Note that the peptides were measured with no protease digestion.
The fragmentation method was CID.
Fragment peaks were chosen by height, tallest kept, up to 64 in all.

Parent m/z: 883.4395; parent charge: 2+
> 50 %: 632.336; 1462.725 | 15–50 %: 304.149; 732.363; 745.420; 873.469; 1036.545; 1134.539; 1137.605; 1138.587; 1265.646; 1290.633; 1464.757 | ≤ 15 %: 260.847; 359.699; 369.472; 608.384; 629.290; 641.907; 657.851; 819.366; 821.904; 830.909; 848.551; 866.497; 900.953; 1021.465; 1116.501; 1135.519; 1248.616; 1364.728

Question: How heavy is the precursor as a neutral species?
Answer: 1764.864 Da; that is (m/z − 1.00728) times 2.

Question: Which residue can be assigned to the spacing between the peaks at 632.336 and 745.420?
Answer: The residue mass of leucine or isoleucine (L/I) is 113.084, which matches the gap of 113.084.

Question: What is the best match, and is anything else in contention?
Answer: AASGDVQTYQIRTAPTS
Match probability: 99%

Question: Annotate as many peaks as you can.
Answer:
y3 304.149
y6 632.336
y7 745.420
y8 873.469
y9 1036.545
y10 1137.605
y11 1265.646
y12 1364.728
b7 629.290
b10 1021.465
b11 1134.539
b12 1290.633
b14 1462.725
b16++ 830.909
y11-NH3 1248.616
b16-H2O++ 821.904

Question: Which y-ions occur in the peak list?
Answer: y3, y6, y7, y8, y9, y10, y11 and y12.

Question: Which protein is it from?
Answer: Cyclic AMP-responsive element-binding protein 1 (CREB1, P16220), residues 230 to 246.

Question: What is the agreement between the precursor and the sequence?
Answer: Using the theoretical m/z of 883.4394, one obtains an error of +0.1 ppm.